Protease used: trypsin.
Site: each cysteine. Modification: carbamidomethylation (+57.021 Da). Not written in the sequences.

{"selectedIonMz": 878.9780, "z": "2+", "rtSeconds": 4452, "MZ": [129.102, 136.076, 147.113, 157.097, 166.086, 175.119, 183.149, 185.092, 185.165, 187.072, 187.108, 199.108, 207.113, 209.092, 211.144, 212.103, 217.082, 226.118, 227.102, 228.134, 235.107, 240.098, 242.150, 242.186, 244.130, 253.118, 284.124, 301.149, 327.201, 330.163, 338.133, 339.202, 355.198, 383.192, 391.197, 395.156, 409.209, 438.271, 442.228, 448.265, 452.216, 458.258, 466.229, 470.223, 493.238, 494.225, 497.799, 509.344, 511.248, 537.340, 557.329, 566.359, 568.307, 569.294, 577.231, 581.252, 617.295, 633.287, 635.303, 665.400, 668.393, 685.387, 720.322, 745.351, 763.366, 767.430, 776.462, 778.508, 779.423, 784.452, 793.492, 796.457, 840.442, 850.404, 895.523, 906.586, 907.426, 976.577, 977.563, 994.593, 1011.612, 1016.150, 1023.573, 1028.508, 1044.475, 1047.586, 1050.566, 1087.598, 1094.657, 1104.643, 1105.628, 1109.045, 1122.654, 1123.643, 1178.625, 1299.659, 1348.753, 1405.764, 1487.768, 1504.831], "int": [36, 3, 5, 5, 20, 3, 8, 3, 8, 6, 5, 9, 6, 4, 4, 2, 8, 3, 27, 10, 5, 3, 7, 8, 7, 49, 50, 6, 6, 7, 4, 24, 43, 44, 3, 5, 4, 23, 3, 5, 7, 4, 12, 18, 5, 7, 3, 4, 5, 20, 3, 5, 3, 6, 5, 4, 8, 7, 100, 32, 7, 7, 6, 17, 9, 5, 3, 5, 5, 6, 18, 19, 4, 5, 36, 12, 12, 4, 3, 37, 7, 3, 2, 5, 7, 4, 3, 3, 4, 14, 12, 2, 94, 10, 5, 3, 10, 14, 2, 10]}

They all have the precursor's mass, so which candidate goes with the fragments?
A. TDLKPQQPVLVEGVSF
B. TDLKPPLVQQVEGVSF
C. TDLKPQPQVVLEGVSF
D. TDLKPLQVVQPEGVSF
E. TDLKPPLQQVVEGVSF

Answer: D

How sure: 0.99
Marked peaks:
166.086 y1 +F
253.118 y2 +S
409.209 y4 +GV
635.303 y6 +PE
763.366 y7 +Q
217.082 b2 +TD
330.163 b3 +L
458.258 b4 +K
668.393 b6 +PL
796.457 b7 +Q
895.523 b8 +V
448.265 b8^2
994.593 b9 +V
497.799 b9^2
1122.654 b10 +Q
1348.753 b12 +PE
1405.764 b13 +G
1504.831 b14 +V
235.107 y2-H2O
391.197 y4-H2O
617.295 y6-H2O
745.351 y7-H2O
779.423 b7-NH3
976.577 b9-H2O
977.563 b9-NH3
1104.643 b10-H2O
1105.628 b10-NH3
1094.657 a10
129.102 int. GV-CO
157.097 int. GV
183.149 int. PL-CO
187.072 int. EG
187.108 int. VS
199.108 int. PE-CO
209.092 int. PE-H2O
211.144 int. PL
226.118 int. QP
227.102 int. PE
228.134 int. QV
242.150 int. LQ
242.186 int. LK
244.130 int. GVS
284.124 int. PEG
327.201 int. QVV
339.202 int. PLQ
383.192 int. PEGV
438.271 int. PLQV
470.223 int. PEGVS
537.340 int. PLQVV
665.400 int. PLQVVQ